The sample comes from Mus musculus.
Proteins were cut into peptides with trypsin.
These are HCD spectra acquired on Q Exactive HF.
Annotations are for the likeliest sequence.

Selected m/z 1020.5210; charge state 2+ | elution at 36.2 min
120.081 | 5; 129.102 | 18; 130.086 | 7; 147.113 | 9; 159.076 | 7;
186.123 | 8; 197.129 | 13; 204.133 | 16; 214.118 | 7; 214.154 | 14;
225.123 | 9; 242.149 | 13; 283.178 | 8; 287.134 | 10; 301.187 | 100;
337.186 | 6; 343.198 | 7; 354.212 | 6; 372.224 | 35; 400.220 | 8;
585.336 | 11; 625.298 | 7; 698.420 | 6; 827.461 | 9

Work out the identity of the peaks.
147.11 = y1, 204.13 = y2, 301.19 = y3, 372.22 = y4, 585.34 = y6, 698.42 = y7, 827.46 = y8, 242.15 = b2, 343.20 = b3, 400.22 = b4, 129.10 = y1-H2O, 130.09 = y1-NH3, 186.12 = y2-H2O, 283.18 = y3-H2O, 354.21 = y4-H2O, 225.12 = b2-NH3, 625.30 = b6-NH3, 214.15 = a2, 159.08 = int. TG, 214.12 = int. VN, 287.13 = int. TGQ

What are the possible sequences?
QLTGQNSGDVNVEINVAPGK 0.99

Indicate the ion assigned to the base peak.
You are looking at y3 at m/z 301.187, which corresponds to the last 3 residues (PGK), charge 1+.